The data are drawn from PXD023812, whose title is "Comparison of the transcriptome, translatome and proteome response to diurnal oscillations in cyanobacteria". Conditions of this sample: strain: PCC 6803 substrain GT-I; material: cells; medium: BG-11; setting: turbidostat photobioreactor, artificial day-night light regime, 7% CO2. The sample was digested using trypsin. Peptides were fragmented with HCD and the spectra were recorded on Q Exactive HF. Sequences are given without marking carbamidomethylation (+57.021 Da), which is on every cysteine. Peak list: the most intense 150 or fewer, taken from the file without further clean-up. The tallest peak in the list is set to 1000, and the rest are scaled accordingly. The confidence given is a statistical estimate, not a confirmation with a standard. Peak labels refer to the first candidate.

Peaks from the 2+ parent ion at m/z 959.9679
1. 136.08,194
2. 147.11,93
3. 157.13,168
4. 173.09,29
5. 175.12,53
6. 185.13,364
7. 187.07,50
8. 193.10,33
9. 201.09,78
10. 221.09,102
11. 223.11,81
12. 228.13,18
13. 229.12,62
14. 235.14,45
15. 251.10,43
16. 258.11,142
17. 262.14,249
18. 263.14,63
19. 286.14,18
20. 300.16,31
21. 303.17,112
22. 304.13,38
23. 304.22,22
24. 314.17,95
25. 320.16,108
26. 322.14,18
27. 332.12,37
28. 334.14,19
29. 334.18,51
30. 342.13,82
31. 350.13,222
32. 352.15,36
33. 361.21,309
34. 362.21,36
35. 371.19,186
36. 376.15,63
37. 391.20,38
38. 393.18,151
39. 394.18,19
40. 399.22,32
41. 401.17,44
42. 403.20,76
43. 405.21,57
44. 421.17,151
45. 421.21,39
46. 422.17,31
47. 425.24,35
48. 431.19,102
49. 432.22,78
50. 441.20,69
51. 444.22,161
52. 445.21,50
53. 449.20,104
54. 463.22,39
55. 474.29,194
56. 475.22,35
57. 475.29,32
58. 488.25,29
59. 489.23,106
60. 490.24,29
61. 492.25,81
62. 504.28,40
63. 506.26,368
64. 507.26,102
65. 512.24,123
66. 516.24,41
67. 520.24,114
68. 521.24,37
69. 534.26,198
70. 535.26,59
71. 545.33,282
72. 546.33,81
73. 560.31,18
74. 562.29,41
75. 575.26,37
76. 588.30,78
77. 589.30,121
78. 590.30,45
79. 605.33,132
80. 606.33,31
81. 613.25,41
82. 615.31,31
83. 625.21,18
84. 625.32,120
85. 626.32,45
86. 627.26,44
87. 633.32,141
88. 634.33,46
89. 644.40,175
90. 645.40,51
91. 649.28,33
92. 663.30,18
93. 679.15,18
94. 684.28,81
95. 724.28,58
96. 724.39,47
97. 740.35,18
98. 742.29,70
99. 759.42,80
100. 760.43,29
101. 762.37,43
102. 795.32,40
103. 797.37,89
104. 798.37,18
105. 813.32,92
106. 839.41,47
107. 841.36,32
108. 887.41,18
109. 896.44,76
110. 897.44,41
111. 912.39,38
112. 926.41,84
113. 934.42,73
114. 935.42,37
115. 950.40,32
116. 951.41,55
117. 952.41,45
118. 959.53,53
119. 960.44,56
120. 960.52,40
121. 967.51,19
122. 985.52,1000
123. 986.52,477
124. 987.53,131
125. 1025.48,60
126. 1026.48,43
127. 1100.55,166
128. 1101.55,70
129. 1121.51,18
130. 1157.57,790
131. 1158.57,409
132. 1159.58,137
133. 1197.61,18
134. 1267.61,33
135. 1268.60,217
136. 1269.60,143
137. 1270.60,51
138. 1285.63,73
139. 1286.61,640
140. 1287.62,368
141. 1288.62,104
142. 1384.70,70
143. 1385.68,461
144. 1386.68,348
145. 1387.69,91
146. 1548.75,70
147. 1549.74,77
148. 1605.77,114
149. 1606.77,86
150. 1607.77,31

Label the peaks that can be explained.
147.11 → y1 +K
262.14 → y2 +D
361.21 → y3 +V
474.29 → y4 +I
545.33 → y5 +A
644.40 → y6 +V
759.42 → y7 +D
985.52 → y9 +PE
1100.55 → y10 +D
1157.57 → y11 +G
1286.61 → y12 +Q(+0.98)
1385.68 → y13 +V
1548.75 → y14 +Y
1605.77 → y15 +G
185.13 → b2 +LA
314.17 → b3 +E
371.19 → b4 +G
534.26 → b5 +Y
633.32 → b6 +V
762.37 → b7 +Q(+0.98)
934.42 → b9 +GD
967.51 → y9-H2O
1268.60 → y12-H2O
516.24 → b5-H2O
615.31 → b6-H2O
157.13 → a2
506.26 → a5
605.33 → a6
173.09 → internal-AE-CO
187.07 → internal-EG
193.10 → internal-GY-CO
201.09 → internal-AE
221.09 → internal-GY
229.12 → internal-VQ(+0.98)
235.14 → internal-YV-CO
258.11 → internal-AEG
263.14 → internal-YV
286.14 → internal-VQ(+0.98)G
320.16 → internal-GYV
332.12 → internal-EGY-H2O
342.13 → internal-DPE
350.13 → internal-EGY
399.22 → internal-DVAI
401.17 → internal-VQ(+0.98)GD
421.17 → internal-AEGY
441.20 → internal-PEDV
449.20 → internal-EGYV
512.24 → internal-PEDVA
625.32 → internal-PEDVAI
136.08 → immonium Y
362.21 → y3 isotope
422.17 → internal-AEGY isotope
475.29 → y4 isotope
507.26 → a5 isotope
535.26 → b5 isotope
546.33 → y5 isotope
606.33 → a6 isotope
626.32 → internal-PEDVAI isotope
634.33 → b6 isotope
645.40 → y6 isotope
760.43 → y7 isotope
935.42 → b9 isotope
986.52 → y9 isotope
987.53 → y9 2nd isotope
1101.55 → y10 isotope
1158.57 → y11 isotope
1159.58 → y11 2nd isotope
1269.60 → y12-H2O isotope
1270.60 → y12-H2O 2nd isotope
1287.62 → y12 isotope
1288.62 → y12 2nd isotope
1386.68 → y13 isotope
1387.69 → y13 2nd isotope
1549.74 → y14 isotope
1606.77 → y15 isotope
1607.77 → y15 2nd isotope

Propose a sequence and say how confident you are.
* LAEGYVQ(+0.98)GDPEDVAIVDK [99%]

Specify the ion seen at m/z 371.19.
m/z 371.19 is due to b4, that is, the first 4 residues (LAEG), charge 1+.